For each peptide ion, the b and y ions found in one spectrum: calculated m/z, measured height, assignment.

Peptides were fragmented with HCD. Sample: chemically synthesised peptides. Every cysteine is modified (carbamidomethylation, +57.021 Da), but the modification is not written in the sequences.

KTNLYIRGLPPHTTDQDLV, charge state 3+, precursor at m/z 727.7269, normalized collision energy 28
976.005=999 (b17^2)
976.515=937 (y17^2)
695.901=255 (b12^2)
231.170=239 (y2)
1032.547=221 (b18^2)
118.086=210 (y1)
854.462=190 (b15^2)
530.319=184 (b9^2)
746.425=173 (b13^2)
1027.039=134 (y18^2)
918.492=124 (b16^2)
1059.631=123 (b9)
1122.543=89 (y10)
474.256=66 (y4)
646.828=57 (y12^2)
230.150=47 (b2)

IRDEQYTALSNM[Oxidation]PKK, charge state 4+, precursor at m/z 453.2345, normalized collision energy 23
452.750=999 (y8^2)
642.321=757 (b5)
503.273=683 (y9^2)
417.231=604 (y7^2)
360.689=253 (y6^2)
321.664=225 (b5^2)
720.371=209 (y6)
805.384=174 (b6)
514.262=171 (b4)
584.805=168 (y10^2)
147.113=159 (y1)
390.206=100 (y10^3)
403.196=91 (b6^2)
372.261=89 (y3)
833.455=88 (y7)
335.851=78 (y9^3)
633.339=64 (y5)
302.169=39 (y8^3)
257.635=33 (b4^2)
270.192=32 (b2)
519.296=24 (y4)
906.432=23 (b7)
904.492=21 (y8)
275.208=18 (y2)

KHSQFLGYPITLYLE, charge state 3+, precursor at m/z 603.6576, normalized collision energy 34
148.060=999 (y1)
261.145=623 (y2)
636.840=437 (b11^2)
961.489=327 (b8)
693.382=254 (b12^2)
529.775=245 (b9^2)
481.248=173 (b8^2)
481.252=173 (b4)
586.317=153 (b10^2)
774.914=97 (b13^2)
741.404=68 (b6)
798.426=60 (b7)
266.161=36 (b2)
424.208=29 (y3)
1171.626=25 (b10)
1272.674=24 (b11)
1385.758=22 (b12)
638.340=21 (y5)
371.206=12 (b6^2)
399.716=12 (b7^2)
831.456=11 (b14^2)
353.193=9 (b3)
848.476=9 (y7)

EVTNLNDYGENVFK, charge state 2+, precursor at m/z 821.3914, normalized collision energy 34
1085.490=999 (y9)
294.181=703 (y2)
693.357=678 (y6)
856.420=657 (y7)
971.447=532 (y8)
229.118=525 (b2)
1198.574=375 (y10)
147.113=365 (y1)
507.293=362 (y4)
1312.617=208 (y11)
557.293=180 (b5)
636.335=168 (y5)
393.250=150 (y3)
330.166=136 (b3)
1413.664=131 (y12)
444.209=86 (b4)

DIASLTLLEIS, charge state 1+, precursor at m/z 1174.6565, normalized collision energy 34
601.319=999 (b6)
714.403=591 (b7)
300.155=590 (b3)
387.187=585 (b4)
229.118=495 (b2)
500.271=303 (b5)
827.487=293 (b8)
956.530=133 (b9)
219.134=55 (y2)
106.050=21 (y1)
461.261=17 (y4)
348.177=14 (y3)
1069.614=9 (b10)

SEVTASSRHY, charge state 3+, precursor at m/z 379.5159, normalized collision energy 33
562.273=999 (y4)
649.305=725 (y5)
720.342=694 (y6)
821.390=420 (y7)
217.082=401 (b2)
182.081=268 (y1)
319.140=254 (y2)
360.675=201 (y6^2)
411.199=175 (y7^2)
325.156=110 (y5^2)
475.241=99 (y3)

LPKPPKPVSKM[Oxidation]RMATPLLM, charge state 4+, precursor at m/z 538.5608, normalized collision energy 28
630.367=999 (b17^3)
150.058=676 (y1)
668.062=371 (b18^3)
592.672=325 (b16^3)
945.047=286 (b17^2)
263.142=173 (y2)
560.321=160 (b15^3)
839.978=91 (b15^2)
339.239=69 (b3)
211.144=56 (b2)
473.279=31 (y4)
888.505=23 (b16^2)
661.440=16 (b6)
429.284=14 (b8^2)
540.300=12 (y14^3)
331.223=11 (b6^2)
697.372=11 (y12^2)
436.292=4 (b4)
379.750=4 (b7^2)

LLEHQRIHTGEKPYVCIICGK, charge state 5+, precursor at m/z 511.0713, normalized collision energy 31
364.165=999 (y3)
477.249=877 (y4)
750.364=369 (y6)
590.333=351 (y5)
601.328=280 (b15^3)
204.134=268 (y2)
654.672=265 (b16^3)
227.175=161 (b2)
568.306=139 (b14^3)
147.113=121 (y1)
514.293=115 (b8^2)
687.024=109 (y17^3)
721.897=93 (b12^2)
657.849=87 (b11^2)
732.710=80 (y18^3)
555.278=76 (y9^2)
849.432=74 (y7)
375.685=65 (y6^2)
692.367=60 (b17^3)
762.881=51 (y13^2)
239.128=47 (y4^2)
851.955=45 (b14^2)
802.412=44 (b20^3)
644.338=43 (y16^3)
1109.548=39 (y9)
389.222=39 (b6^2)
981.504=35 (b16^2)
712.357=32 (y12^2)
777.437=32 (b6)
619.325=32 (y10^2)
182.586=24 (y3^2)
513.951=24 (b13^3)
564.817=21 (b9^2)
445.764=21 (b7^2)
1012.495=18 (y8)
295.670=14 (y5^2)

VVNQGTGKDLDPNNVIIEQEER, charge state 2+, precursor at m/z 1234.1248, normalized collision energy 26
1127.569=999 (b11)
1340.680=926 (y11)
1135.056=154 (y20^2)
803.389=154 (y6)
1129.585=134 (y9)
916.473=129 (y7)
899.458=125 (b9)
690.305=122 (y5)
561.263=109 (y4)
1012.542=87 (b10)
1683.818=83 (y14)
1455.707=75 (y12)
1014.006=70 (y18^2)
175.119=65 (y1)
1664.860=62 (b16)
1568.792=48 (y13)
784.431=47 (b8)
1015.542=44 (y8)
304.162=41 (y2)
1777.944=40 (b17)
1551.776=36 (b15)
1868.935=33 (y16)
433.204=30 (y3)
985.495=29 (y17^2)
1906.987=27 (b18)
934.971=23 (y16^2)
599.315=23 (b6)

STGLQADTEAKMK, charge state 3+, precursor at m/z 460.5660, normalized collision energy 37
477.285=999 (y4)
893.440=911 (y8)
707.376=704 (y6)
822.403=679 (y7)
189.087=673 (b2)
606.328=606 (y5)
278.153=588 (y2)
406.248=557 (y3)
147.113=531 (y1)
1021.498=210 (y9)
246.108=162 (b3)
354.191=131 (y6^2)
359.193=111 (b4)
411.705=55 (y7^2)
239.146=49 (y4^2)

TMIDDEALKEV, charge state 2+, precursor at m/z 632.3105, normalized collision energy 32
233.095=999 (b2)
1031.526=598 (y9)
375.224=545 (y3)
918.441=507 (y8)
803.415=155 (y7)
559.345=136 (y5)
488.308=89 (y4)
118.086=84 (y1)
688.388=82 (y6)
776.313=58 (b7)